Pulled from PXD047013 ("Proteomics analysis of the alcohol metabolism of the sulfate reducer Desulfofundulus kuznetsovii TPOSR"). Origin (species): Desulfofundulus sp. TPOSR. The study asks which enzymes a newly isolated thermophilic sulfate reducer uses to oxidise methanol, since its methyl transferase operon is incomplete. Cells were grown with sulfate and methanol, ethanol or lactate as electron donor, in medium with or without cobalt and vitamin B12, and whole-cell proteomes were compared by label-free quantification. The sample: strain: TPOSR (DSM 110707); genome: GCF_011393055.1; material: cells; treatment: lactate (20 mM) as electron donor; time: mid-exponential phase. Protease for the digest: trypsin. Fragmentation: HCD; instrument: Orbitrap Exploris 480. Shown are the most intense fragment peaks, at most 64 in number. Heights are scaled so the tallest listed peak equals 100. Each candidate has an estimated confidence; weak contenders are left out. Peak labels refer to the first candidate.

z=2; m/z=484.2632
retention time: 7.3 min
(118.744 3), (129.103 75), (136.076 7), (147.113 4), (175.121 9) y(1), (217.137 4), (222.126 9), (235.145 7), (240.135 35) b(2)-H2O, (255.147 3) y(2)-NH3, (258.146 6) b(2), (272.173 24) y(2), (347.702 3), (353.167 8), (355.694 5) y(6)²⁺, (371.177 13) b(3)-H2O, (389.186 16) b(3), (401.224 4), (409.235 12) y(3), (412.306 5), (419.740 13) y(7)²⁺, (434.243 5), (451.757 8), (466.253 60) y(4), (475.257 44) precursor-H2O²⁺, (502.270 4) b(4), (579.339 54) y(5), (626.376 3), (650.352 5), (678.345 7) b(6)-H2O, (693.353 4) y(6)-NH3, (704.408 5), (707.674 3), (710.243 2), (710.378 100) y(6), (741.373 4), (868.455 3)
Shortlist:
  EKMLGHPR (very strong, 99%)
Mods: none; Formula: C41H70N14O11S; Theoretical neutral mass: 966.5069 Da; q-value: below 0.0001; Residues the ladder does not order: none